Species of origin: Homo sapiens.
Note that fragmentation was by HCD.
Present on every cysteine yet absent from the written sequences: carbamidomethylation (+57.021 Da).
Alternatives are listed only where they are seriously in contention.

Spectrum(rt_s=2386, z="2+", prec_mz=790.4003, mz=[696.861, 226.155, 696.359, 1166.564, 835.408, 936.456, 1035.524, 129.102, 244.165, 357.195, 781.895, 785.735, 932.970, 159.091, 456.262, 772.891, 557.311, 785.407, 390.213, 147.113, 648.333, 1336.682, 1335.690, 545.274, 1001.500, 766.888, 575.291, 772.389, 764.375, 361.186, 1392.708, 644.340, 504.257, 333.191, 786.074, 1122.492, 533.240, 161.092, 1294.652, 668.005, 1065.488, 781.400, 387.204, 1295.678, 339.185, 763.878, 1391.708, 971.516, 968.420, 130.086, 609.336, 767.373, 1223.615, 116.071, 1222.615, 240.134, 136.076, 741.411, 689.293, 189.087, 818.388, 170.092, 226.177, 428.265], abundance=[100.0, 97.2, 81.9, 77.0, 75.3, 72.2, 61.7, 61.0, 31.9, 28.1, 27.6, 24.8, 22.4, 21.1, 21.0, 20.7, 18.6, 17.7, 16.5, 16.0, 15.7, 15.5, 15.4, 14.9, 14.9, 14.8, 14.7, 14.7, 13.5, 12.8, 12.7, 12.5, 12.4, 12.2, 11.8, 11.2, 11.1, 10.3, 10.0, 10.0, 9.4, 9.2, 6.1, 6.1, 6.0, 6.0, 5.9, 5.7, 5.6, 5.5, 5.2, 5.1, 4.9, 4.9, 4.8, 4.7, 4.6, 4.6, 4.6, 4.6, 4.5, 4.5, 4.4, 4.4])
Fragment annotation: y_1+ 147.113, y_2+ 333.191, y_3+ 390.213, y_4+ 504.257, y_5+ 575.291, y_7+ 835.408, y_8+ 936.456, y_9+ 1035.524, y_10+ 1166.564, y_11+ 1294.652, y_1-H2O+ 129.102, y_1-NH3+ 130.086, y_7-NH3+ 818.388, parent-H2O++ 781.400, parent-NH3++ 781.895, immonium Y 136.076, immonium W 159.091
Ranked matches:
- [+43.0058]-NKKMVTPYANGWK - 90%
PTMs: carbamylation on the N-terminus
Formula: C71H110N20O19S
Cleavages seen: 10 of 12
Protein's organism: Homo sapiens
Measured neutral mass: 1578.786 Da
Stretches of unproven order: N1-K2, P7-Y8